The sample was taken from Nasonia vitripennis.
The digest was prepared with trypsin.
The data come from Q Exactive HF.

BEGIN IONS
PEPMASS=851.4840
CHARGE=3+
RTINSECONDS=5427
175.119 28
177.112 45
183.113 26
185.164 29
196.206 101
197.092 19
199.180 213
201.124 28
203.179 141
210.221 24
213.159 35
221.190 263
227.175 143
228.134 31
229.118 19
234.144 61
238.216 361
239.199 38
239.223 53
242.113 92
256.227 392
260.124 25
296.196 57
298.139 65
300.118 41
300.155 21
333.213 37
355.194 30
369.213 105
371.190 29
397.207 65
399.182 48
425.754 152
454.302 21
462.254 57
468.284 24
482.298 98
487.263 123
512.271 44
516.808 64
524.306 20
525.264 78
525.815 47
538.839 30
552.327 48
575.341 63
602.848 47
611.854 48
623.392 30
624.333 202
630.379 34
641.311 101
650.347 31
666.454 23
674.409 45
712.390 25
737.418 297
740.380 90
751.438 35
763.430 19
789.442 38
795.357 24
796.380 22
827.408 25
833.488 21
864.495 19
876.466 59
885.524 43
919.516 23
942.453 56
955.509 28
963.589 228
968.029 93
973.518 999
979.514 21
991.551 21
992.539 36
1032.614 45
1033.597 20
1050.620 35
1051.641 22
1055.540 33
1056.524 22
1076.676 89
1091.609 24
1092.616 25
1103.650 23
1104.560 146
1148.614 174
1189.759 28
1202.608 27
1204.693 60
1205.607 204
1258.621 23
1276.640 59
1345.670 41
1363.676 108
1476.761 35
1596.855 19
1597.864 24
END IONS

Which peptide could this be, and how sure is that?
LLPAEVQVILLSATMPSDVLEVSK
Confidence: 99%

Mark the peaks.
234.144  y2
333.213  y3
462.254  y4
575.341  y5
674.409  y6
789.442  y7
876.466  y8
973.518  y9
487.263  y9^2
1104.560  y10
1205.607  y11
1276.640  y12
1363.676  y13
1476.761  y14
227.175  b2
524.306  b5
751.438  b7
963.589  b9
1076.676  b10
1189.759  b11
955.509  y9-H2O
1258.621  y12-H2O
1345.670  y13-H2O
199.180  a2
242.113  internal SAT-H2O
260.124  internal SAT
298.139  internal PAE
300.118  internal PSD
300.155  internal AEV
397.207  internal PAEV
454.302  internal QVIL
512.271  internal PSDVL
525.264  internal PAEVQ
624.333  internal PAEVQV
641.311  internal PSDVLE

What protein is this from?
Eukaryotic initiation factor 4A (A0A7M7TC19), residues 219 to 242 (other genes whose proteins hold it: 1).

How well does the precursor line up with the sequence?
The computed m/z is 851.4800; the error is therefore +4.7 ppm.

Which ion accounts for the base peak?
m/z 973.518: y9, the last 9 residues (PSDVLEVSK), charge 1+.